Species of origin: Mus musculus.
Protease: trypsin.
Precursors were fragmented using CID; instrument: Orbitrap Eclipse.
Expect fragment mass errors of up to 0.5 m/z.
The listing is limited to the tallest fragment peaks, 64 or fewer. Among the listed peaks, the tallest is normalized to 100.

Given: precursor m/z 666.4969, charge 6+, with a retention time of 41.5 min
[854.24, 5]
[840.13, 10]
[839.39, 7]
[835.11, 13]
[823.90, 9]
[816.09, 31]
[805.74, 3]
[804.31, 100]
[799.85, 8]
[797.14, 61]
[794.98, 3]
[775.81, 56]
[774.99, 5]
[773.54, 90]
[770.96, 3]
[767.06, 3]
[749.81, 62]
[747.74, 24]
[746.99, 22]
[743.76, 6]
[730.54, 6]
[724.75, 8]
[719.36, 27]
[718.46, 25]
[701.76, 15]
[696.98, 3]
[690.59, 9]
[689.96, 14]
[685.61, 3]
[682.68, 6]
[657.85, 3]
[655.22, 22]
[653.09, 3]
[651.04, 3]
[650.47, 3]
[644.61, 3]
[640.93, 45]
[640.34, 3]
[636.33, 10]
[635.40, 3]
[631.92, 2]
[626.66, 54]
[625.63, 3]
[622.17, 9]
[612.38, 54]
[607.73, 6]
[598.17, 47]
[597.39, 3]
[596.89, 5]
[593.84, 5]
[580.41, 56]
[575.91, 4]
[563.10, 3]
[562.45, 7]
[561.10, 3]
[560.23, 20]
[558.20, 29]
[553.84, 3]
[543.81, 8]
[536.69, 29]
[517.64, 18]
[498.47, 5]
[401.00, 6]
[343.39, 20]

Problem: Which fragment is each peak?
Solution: b19³⁺ at 749.81, b21³⁺ at 797.14, b5²⁺ at 598.17, b22³⁺ at 816.09, b8²⁺ at 719.36, y10²⁺ at 718.46, y11²⁺ at 746.99, y3²⁺ at 343.39, b17³⁺ or y21-H2O³⁺ at 701.76, y9²⁺ at 689.96, b23³⁺ at 835.11

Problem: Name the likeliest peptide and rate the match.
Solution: [TMTpro]-LK[TMTpro]TENAGDQHGGGGGGGSGAAGGGGGENYDDPHK[TMTpro] - very likely

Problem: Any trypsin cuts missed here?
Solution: 1 found, after K2.

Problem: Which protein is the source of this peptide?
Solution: Heterogeneous nuclear ribonucleoprotein L (Hnrnpl, Q8R081), residues 61 to 94.